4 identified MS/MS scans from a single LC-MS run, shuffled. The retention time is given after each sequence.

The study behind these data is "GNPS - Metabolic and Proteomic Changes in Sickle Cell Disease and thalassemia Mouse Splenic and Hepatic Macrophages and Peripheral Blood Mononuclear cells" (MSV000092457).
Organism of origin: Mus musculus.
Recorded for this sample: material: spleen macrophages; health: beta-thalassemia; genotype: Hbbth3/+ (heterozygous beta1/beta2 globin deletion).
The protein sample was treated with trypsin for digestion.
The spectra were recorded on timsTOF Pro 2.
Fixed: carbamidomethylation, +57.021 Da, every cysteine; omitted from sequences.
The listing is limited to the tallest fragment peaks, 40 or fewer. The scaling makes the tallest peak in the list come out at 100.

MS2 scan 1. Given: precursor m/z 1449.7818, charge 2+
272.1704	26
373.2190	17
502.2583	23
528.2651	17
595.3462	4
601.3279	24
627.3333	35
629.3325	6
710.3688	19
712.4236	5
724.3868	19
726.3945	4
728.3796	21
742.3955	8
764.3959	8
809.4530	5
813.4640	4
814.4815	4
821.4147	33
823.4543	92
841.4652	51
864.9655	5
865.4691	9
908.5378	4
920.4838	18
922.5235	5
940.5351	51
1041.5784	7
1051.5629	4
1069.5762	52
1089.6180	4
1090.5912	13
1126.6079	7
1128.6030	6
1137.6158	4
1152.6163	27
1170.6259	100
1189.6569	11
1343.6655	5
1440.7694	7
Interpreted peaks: 1170.6259 [b11], 823.4543 [b8-H2O], 1069.5762 [b10], 841.4652 [b8], 940.5351 [b9], 627.3333 [b6], 821.4147 [y7], 1152.6163 [b11-H2O], 272.1704 [y2], 601.3279 [y5], 502.2583 [y4], 728.3796 [b7], 710.3688 [b7-H2O], 920.4838 [y8], 373.2190 [y3], 528.2651 [b5], 1090.5912 [y10], 1189.6569 [y11], 865.4691 [y16²⁺ M+1], 764.3959 [y6], 1440.7694 [precursor-H2O²⁺], 1041.5784 [a10], 922.5235 [b9-H2O], 864.9655 [y16²⁺], 1051.5629 [b10-H2O]
Call: EVVEAVTIVETPPM[+15.9949]VVVGIVGYVETPR
Probability: 0.98
Runners-up: none
tR = 42.6 min

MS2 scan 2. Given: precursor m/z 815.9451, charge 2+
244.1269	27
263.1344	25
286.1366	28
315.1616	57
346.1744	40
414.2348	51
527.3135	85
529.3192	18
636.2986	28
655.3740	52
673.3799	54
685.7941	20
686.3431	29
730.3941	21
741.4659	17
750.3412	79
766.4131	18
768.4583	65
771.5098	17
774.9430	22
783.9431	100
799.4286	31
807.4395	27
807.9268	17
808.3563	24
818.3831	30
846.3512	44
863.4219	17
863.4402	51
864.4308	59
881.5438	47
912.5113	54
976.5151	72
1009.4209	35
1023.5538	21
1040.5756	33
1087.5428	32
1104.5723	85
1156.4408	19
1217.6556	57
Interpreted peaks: 783.9431 [precursor-CH4SO²⁺], 1104.5723 [y9], 527.3135 [b5], 750.3412 [y6], 976.5151 [y8], 768.4583 [b7], 1217.6556 [y10], 912.5113 [y8-CH4SO], 673.3799 [y11²⁺], 655.3740 [b6], 414.2348 [b4], 881.5438 [b8], 1040.5756 [y9-CH4SO], 1087.5428 [y9-NH3], 799.4286 [y7-CH4SO], 686.3431 [y6-CH4SO], 636.2986 [y5], 286.1366 [b3], 807.4395 [precursor-NH3²⁺], 244.1269 [y2-H2O], 766.4131 [y13²⁺], 863.4219 [y7]
Call: VADKIQLINNM[+15.9949]LDK
Probability: 0.99
Runners-up: none
tR = 22.2 min

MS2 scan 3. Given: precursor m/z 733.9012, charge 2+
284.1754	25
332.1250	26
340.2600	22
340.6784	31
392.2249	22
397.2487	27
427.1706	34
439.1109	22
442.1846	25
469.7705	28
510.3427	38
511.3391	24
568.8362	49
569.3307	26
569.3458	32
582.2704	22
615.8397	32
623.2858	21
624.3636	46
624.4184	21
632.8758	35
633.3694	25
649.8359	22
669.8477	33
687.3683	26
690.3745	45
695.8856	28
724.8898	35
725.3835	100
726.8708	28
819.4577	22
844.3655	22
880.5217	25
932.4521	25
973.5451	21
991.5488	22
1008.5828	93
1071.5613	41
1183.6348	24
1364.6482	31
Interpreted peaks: 725.3835 [precursor-NH3²⁺], 1008.5828 [y8], 568.8362 [y9²⁺], 624.3636 [y10-NH3²⁺], 690.3745 [y11²⁺], 510.3427 [y4], 632.8758 [y10²⁺], 724.8898 [precursor-H2O²⁺], 397.2487 [y3], 284.1754 [y2], 442.1846 [b4-NH3], 880.5217 [y7], 1183.6348 [b10], 844.3655 [b7], 340.2600 [int LLL], 991.5488 [y8-NH3]
Call: SDQKQEQLLLHK
Probability: 0.99
Runners-up: none
tR = 13.0 min

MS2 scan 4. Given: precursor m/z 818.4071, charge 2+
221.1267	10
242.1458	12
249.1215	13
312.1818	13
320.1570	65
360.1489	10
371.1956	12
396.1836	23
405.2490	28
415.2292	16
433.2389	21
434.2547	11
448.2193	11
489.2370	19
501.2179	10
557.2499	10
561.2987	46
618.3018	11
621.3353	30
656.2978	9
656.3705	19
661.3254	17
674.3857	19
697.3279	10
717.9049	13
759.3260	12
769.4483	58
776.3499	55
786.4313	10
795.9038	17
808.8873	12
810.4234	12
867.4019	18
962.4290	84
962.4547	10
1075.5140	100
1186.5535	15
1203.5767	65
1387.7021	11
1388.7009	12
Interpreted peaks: 1075.5140 [y9], 962.4290 [y8], 320.1570 [b3], 1203.5767 [y10], 776.3499 [y7], 561.2987 [b5], 405.2490 [a4], 433.2389 [b4], 674.3857 [b6], 656.3705 [b6-H2O], 489.2370 [y4], 661.3254 [y6], 415.2292 [b4-H2O], 1186.5535 [y10-NH3], 249.1215 [b2], 759.3260 [y7-NH3], 1388.7009 [y12 M+1], 1387.7021 [y12], 221.1267 [a2]
Call: TFALQLWDTAGQER
Probability: 0.99
Runners-up: none
tR = 36.9 min